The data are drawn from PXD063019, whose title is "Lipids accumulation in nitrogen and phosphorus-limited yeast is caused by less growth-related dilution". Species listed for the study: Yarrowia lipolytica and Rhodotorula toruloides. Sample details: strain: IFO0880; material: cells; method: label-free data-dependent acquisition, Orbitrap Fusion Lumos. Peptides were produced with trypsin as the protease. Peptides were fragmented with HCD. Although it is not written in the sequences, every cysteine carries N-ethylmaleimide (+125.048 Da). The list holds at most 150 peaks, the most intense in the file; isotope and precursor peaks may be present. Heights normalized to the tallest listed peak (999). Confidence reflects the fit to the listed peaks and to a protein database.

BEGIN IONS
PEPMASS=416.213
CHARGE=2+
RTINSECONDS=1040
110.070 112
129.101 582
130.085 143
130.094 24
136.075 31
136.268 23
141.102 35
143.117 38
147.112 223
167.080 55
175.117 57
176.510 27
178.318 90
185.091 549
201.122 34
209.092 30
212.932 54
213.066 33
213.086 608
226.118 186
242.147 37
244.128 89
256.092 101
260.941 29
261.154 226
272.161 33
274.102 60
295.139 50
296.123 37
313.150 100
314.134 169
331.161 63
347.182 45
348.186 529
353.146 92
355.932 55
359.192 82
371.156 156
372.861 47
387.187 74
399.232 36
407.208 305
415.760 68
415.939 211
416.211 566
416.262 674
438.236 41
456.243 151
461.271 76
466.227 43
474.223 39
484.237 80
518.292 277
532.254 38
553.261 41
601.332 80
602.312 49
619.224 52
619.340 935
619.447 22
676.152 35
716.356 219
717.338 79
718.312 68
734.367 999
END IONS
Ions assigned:
147.112	y1
261.154	y2
348.186	y3
461.271	y4
518.292	y5
619.340	y6
734.367	y7
213.086	b2
314.134	b3
371.156	b4
484.237	b5
129.101	y1-H2O
130.085	y1-NH3
244.128	y2-NH3
331.161	y3-NH3
601.332	y6-H2O
602.312	y6-NH3
716.356	y7-H2O
717.338	y7-NH3
296.123	b3-H2O
353.146	b4-H2O
466.227	b5-H2O
553.261	b6-H2O
185.091	a2
456.243	a5
407.208	parent-H2O²⁺
416.211	parent²⁺
201.122	internal-IS
256.092	internal-DTG-H2O
272.161	internal-TGI
274.102	internal-DTG
359.192	internal-TGIS
387.187	internal-DTGI
Candidate: PDTGISNK
P(correct): 99%
Modified residues: none | Formula: C34H58N10O14 | Calculated monoisotopic mass: 830.4134 Da | Share of listed intensity explained: 76% | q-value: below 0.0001 | Order not fixed by the main ion series: none